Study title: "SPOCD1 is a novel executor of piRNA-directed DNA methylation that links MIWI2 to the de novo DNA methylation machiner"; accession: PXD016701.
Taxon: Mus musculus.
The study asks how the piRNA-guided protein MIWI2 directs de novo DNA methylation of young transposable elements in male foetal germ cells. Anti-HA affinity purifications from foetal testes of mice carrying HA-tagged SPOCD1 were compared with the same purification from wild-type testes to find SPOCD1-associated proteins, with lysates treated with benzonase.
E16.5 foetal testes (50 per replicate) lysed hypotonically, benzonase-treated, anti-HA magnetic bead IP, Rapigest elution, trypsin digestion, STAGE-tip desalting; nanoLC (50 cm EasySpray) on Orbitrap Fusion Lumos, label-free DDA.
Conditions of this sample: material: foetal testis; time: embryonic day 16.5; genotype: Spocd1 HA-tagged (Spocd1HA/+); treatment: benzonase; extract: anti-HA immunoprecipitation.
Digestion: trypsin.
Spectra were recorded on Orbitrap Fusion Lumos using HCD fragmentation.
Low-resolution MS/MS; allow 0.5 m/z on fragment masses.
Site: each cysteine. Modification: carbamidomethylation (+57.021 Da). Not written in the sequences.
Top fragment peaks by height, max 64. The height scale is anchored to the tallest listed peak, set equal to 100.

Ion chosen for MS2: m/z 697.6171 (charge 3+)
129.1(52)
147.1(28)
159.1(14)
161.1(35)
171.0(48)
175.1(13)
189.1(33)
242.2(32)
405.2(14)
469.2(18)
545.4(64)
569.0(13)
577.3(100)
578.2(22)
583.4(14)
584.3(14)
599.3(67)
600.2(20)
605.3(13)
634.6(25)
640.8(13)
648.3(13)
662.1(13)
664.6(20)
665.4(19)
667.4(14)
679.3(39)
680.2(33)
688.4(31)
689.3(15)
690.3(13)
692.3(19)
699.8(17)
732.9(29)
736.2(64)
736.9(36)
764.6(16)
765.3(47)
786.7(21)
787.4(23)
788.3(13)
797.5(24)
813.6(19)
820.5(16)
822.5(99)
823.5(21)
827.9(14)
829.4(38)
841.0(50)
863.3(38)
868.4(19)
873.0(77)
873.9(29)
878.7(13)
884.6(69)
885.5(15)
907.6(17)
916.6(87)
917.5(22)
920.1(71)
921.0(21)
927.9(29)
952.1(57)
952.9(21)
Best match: TSASSEMEDGPSGRDDFM(+15.99)R
Confidence: secure
Competing matches: none close
Theoretical neutral mass: 2089.8317 Da; Mass error: -1.1 ppm; Explained intensity: 27%; Bond coverage: 8 of 18; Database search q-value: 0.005; From protein: RNA helicase (Ddx4, Q3V086); Position in protein: 39-57; Observed mass: 2089.829 Da; Order not fixed by the main ion series: T1-S2, E6-D9, G10-D15, F17-M18
Marked peaks:
m/z 161.1: a2
m/z 171.0: b2-H2O
m/z 175.1: y1
m/z 189.1: b2
m/z 242.2: b3-H2O
m/z 469.2: y3
m/z 577.3: y10++
m/z 584.3: y4
m/z 829.4: y14++
m/z 873.0: y15++
m/z 916.6: y16++
m/z 952.1: y17++